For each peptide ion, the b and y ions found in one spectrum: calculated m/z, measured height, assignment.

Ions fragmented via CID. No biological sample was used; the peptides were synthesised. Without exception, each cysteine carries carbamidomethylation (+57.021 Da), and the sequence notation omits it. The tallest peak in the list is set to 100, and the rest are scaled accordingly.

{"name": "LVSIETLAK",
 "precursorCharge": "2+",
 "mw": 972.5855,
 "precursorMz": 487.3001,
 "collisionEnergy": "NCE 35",
 "peak_list": [[761.440, 100, "y7+"], [213.160, 26, "b2+"], [561.324, 6, "y5+"], [674.408, 5, "y6+"], [300.192, 3, "b3+"], [432.282, 2, "y4+"], [860.509, 2, "y8+"], [381.224, 1, "y7++"], [413.276, 1, "b4+"], [827.487, 1, "b8+"], [218.150, 1, "y2+"], [756.450, 1, "b7+"], [542.318, 1, "b5+"], [430.758, 1, "y8++"], [331.234, 1, "y3+"], [147.113, 1, "y1+"], [643.366, 1, "b6+"], [281.166, 1, "y5++"]]}

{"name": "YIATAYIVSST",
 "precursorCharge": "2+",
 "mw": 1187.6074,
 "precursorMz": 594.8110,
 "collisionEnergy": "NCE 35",
 "peak_list": [[683.340, 100, "b6+"], [506.282, 75, "y5+"], [895.492, 54, "b8+"], [796.424, 49, "b7+"], [520.277, 27, "b5+"], [393.198, 25, "y4+"], [669.345, 21, "y6+"], [277.155, 14, "b2+"], [294.130, 11, "y3+"], [912.467, 9, "y9+"], [841.430, 7, "y8+"], [982.524, 7, "b9+"], [449.239, 6, "b4+"], [1069.556, 5, "b10+"], [348.192, 5, "b3+"], [740.383, 5, "y7+"], [207.098, 3, "y2+"], [1025.551, 1, "y10+"]]}

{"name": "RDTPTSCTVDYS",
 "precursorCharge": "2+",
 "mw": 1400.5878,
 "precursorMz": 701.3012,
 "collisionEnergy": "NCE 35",
 "peak_list": [[648.780, 100, "b11++"], [384.140, 41, "y3+"], [1018.462, 34, "b9+"], [1133.489, 26, "b10+"], [567.248, 16, "b10++"], [818.346, 9, "b7+"], [919.394, 8, "b8+"], [658.315, 8, "b6+"], [571.283, 7, "b5+"], [509.735, 5, "b9++"], [269.113, 5, "y2+"], [373.183, 5, "b3+"], [1029.419, 5, "y9+"], [584.256, 4, "y5+"], [744.287, 3, "y6+"], [831.319, 3, "y7+"], [483.209, 2, "y4+"], [460.201, 1, "b8++"], [272.135, 1, "b2+"], [1130.467, 1, "y10+"], [1296.552, 1, "b11+"], [932.367, 1, "y8+"], [470.236, 1, "b4+"]]}

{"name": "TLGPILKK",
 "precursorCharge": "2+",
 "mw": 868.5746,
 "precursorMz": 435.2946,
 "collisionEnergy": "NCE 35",
 "peak_list": [[655.450, 100, "y6+"], [215.139, 20, "b2+"], [328.229, 18, "y6++"], [598.429, 11, "y5+"], [384.771, 7, "y7++"], [272.160, 4, "b3+"], [723.476, 3, "b7+"], [147.113, 2, "y1+"], [388.292, 2, "y3+"], [595.381, 2, "b6+"], [275.208, 2, "y2+"], [768.534, 1, "y7+"], [299.718, 1, "y5++"], [501.376, 1, "y4+"], [482.297, 1, "b5+"], [369.213, 1, "b4+"], [362.242, 1, "b7++"], [251.192, 1, "y4++"]]}

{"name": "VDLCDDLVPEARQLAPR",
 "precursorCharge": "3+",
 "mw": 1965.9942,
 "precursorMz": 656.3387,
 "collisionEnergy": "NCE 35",
 "peak_list": [[519.296, 100, "y9++"], [820.415, 64, "y14++"], [740.399, 63, "y13++"], [740.453, 63, "y6+"], [876.957, 42, "y15++"], [568.830, 28, "y10++"], [682.886, 20, "y12++"], [625.372, 15, "y11++"], [930.424, 14, "b8+"], [934.470, 13, "y16++"], [406.248, 8, "y7++"], [831.355, 6, "b7+"], [603.244, 4, "b5+"], [328.187, 4, "b3+"], [488.217, 3, "b4+"], [811.490, 2, "y7+"], [718.271, 2, "b6+"], [215.103, 2, "b2+"], [812.904, 2, "b14++"], [470.770, 1, "y8++"], [940.532, 1, "y8+"], [370.730, 1, "y6++"], [584.352, 1, "y5+"], [692.332, 1, "b12++"], [1156.519, 1, "b10+"], [343.209, 1, "y3+"], [456.293, 1, "y4+"], [848.422, 1, "b15++"], [756.362, 1, "b13++"], [272.172, 1, "y2+"], [1027.476, 1, "b9+"], [1383.657, 1, "b12+"], [1037.585, 1, "y9+"]]}

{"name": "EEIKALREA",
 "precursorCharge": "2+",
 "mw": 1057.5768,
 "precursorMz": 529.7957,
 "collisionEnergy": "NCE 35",
 "peak_list": [[559.320, 100, "y5+"], [400.753, 75, "y7++"], [687.415, 45, "y6+"], [488.283, 39, "y4+"], [485.272, 21, "b8++"], [344.211, 19, "y6++"], [800.499, 17, "y7+"], [259.092, 17, "b2+"], [375.199, 16, "y3+"], [465.274, 9, "y8++"], [420.751, 6, "b7++"], [372.177, 4, "b3+"], [571.309, 4, "b5+"], [840.494, 3, "b7+"], [500.271, 3, "b4+"], [684.393, 3, "b6+"], [219.098, 1, "y2+"], [286.158, 1, "b5++"], [929.541, 1, "y8+"], [969.536, 1, "b8+"], [250.639, 1, "b4++"], [280.164, 1, "y5++"]]}

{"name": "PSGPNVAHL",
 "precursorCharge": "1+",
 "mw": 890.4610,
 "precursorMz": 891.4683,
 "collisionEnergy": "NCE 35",
 "peak_list": [[760.374, 100, "b8+"], [707.383, 43, "y7+"], [623.315, 36, "b7+"], [552.278, 33, "b6+"], [650.362, 16, "y6+"], [794.416, 14, "y8+"], [453.209, 7, "b5+"], [439.266, 6, "y4+"], [340.198, 6, "y3+"], [269.161, 5, "y2+"], [553.309, 3, "y5+"], [339.166, 2, "b4+"]]}

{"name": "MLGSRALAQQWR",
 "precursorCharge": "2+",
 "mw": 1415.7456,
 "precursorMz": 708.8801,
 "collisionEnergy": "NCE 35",
 "peak_list": [[872.474, 100, "y7+"], [688.353, 85, "y5+"], [1056.562, 63, "b10+"], [801.437, 56, "y6+"], [928.503, 45, "b9+"], [643.360, 38, "y11++"], [1242.641, 38, "b11+"], [617.315, 36, "y4+"], [545.286, 33, "b5+"], [800.445, 32, "b8+"], [729.408, 25, "b7+"], [489.257, 16, "y3+"], [586.818, 15, "y10++"], [1028.575, 14, "y8+"], [361.198, 13, "y2+"], [616.324, 13, "b6+"], [401.222, 9, "y6++"], [558.307, 8, "y9++"], [245.132, 7, "b2+"], [302.153, 6, "b3+"], [621.824, 4, "b11++"], [389.185, 4, "b4+"], [464.755, 3, "b9++"], [1172.628, 1, "y10+"], [365.207, 1, "b7++"], [1115.607, 1, "y9+"], [1285.712, 1, "y11+"]]}

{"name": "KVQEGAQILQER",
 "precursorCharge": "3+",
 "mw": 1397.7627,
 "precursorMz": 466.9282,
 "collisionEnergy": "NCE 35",
 "peak_list": [[545.304, 100, "y4+"], [432.220, 98, "y3+"], [484.282, 67, "b9++"], [371.198, 49, "b7++"], [658.388, 44, "y5+"], [741.389, 43, "b7+"], [613.330, 33, "b6+"], [329.698, 26, "y5++"], [854.473, 25, "b8+"], [273.156, 20, "y4++"], [304.162, 18, "y2+"], [548.311, 17, "b10++"], [485.272, 12, "b4+"], [393.727, 12, "y6++"], [356.229, 10, "b3+"], [457.756, 7, "y8++"], [307.169, 6, "b6++"], [542.293, 5, "b5+"], [522.278, 4, "y9++"], [175.119, 3, "y1+"], [786.447, 2, "y6+"], [586.307, 2, "y10++"], [216.614, 2, "y3++"], [967.557, 2, "b9+"], [228.171, 2, "b2+"], [271.650, 1, "b5++"], [635.841, 1, "y11++"], [243.140, 1, "b4++"], [857.484, 1, "y7+"], [914.505, 1, "y8+"], [152.584, 1, "y2++"]]}

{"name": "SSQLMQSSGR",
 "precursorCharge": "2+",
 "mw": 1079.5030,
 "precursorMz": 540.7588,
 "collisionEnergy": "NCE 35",
 "peak_list": [[665.304, 100, "y6+"], [406.204, 81, "y4+"], [453.727, 73, "y8++"], [534.263, 68, "y5+"], [778.388, 65, "y7+"], [416.214, 47, "b4+"], [319.172, 40, "y3+"], [675.313, 35, "b6+"], [762.345, 31, "b7+"], [232.140, 23, "y2+"], [303.130, 21, "b3+"], [906.399, 19, "b9+"], [906.446, 19, "y8+"], [849.377, 16, "b8+"], [497.243, 13, "y9++"], [547.254, 11, "b5+"], [175.071, 7, "b2+"], [175.119, 7, "y1+"], [389.697, 3, "y7++"], [333.155, 2, "y6++"], [993.478, 1, "y9+"]]}